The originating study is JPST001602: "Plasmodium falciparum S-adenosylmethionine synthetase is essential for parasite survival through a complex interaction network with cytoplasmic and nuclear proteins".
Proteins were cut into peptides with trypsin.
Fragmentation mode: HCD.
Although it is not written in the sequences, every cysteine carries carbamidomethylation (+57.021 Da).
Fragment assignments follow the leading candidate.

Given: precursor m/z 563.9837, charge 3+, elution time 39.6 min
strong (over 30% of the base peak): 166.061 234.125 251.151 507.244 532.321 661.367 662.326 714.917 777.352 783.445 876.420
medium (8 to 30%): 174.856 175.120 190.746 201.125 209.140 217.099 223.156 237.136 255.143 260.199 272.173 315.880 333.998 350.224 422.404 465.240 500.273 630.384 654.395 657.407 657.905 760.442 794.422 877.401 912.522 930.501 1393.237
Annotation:
y1 175.120
y2 272.173
y4 532.321
y5 661.367
y6 760.442
b6 654.395
b7 783.445
b8 930.501
y2-NH3 255.143
Best match: RVLVADEFVEFLPR
Estimated probability: 0.99
Mods: none | Calculated mass: 1688.9250 Da | Error: +2.5 ppm | Matched intensity: 25% | Backbone bonds with an ion: 7 of 13 | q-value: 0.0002